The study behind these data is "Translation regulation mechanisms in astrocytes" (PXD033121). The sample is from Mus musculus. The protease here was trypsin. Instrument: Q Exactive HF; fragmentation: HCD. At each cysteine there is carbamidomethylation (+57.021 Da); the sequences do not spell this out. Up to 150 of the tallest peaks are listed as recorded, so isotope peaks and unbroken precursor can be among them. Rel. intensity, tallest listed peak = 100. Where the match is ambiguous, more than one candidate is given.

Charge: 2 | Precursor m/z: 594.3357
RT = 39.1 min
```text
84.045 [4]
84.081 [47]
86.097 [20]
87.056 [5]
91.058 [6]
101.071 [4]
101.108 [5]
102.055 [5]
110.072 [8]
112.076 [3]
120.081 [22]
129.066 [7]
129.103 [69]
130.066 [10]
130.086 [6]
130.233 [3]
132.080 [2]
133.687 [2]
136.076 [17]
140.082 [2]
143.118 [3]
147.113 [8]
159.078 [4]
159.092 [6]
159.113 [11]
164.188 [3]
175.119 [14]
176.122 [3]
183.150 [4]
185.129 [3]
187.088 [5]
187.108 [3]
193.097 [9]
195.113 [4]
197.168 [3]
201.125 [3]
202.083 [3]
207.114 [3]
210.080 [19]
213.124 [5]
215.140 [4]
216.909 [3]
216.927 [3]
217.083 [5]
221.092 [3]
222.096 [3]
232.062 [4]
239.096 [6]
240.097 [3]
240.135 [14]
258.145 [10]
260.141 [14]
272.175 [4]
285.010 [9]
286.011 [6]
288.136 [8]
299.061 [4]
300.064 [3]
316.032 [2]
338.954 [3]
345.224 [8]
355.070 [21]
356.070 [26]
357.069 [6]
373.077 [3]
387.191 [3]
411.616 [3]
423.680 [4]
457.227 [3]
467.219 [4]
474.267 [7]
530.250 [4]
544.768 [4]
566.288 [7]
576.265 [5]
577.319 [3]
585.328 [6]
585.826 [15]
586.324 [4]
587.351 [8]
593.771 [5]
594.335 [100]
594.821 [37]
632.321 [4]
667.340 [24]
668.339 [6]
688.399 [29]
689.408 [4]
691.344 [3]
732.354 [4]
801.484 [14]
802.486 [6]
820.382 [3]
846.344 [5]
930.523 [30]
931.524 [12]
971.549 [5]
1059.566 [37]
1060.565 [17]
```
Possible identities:
* KEELTLEGIR: very strong, 99%
Mods: none
Molecular formula: C51H90N14O18
Share of listed intensity explained: 44%
Bond coverage: 8 of 9
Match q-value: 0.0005
Order not fixed by the main ion series: G8-I9
Fragment annotation:
precursor^2: 594.335
imm K-NH3: 84.081
y9: 1059.566
y8: 930.523
y6: 688.399
imm L/I: 86.097
y9 13C: 1060.565
precursor-NH3^2: 585.826
y1: 175.119
y7: 801.484
b2-H2O: 240.135
y8 13C: 931.524
b2: 258.145
y3: 345.224
y5: 587.351
y4: 474.267
y7 13C: 802.486
precursor-H2O^2: 585.328
a1: 101.108
imm E: 102.055
precursor-NH3^2 13C: 586.324
y6 13C: 689.408
imm E-H2O: 84.045
b3: 387.191
y1 13C: 176.122